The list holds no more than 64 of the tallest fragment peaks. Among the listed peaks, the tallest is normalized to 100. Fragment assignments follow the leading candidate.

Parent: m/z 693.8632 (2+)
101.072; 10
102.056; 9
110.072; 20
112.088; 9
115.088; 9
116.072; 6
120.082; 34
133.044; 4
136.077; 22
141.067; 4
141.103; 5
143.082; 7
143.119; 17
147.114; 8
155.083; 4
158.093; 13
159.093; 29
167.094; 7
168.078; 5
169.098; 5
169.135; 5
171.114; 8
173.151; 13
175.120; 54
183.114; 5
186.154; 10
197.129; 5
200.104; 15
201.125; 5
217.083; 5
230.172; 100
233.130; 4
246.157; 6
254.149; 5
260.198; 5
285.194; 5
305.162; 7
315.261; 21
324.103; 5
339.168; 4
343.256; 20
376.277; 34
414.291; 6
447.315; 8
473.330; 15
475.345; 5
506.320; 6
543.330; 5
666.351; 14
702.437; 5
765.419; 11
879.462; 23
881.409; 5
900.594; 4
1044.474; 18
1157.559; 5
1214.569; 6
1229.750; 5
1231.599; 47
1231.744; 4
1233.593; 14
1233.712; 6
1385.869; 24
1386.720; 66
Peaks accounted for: tag ion at 230.172; prec at 1386.720; y(1) at 175.120; F immonium at 120.082; W immonium at 159.093; b(5) at 879.462; Y immonium at 136.077; a(1) at 315.261; b(1) at 343.256; y(7) at 1044.474; b(3) at 666.351; y(1)-NH3 at 158.093; b(4) at 765.419; R-NH3 immonium at 112.088; y(2)-NH3 at 305.162; b(2) at 506.320; y(6) at 881.409; C(cam) immonium at 133.044
Proposed sequence: [TMT6plex]-IYC[Carbamidomethyl]VNWFR
Match confidence: 0.99
Formula: C63[13C]4H96N15[15N]O14S
Calculated monoisotopic mass: 1385.7117 Da
Share of listed intensity explained: 52%
Bonds covered: 6 of 7
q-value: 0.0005
Protein: Phosphoenolpyruvate carboxykinase [GTP] (pepck, Q0K5F4)
Residues: 507-514
Neutral mass: 1385.712 Da
Residues whose order the peaks leave open: W6-F7

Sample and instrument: Organism of origin: Cupriavidus necator H16. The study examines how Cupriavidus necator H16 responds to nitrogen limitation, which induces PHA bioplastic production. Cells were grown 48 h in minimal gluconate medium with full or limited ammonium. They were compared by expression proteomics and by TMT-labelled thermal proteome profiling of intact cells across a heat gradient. The proteins underwent trypsin digestion. Instrument: Q Exactive. Fragment m/z values are singly charged equivalents where a charge could be assigned, and as recorded otherwise.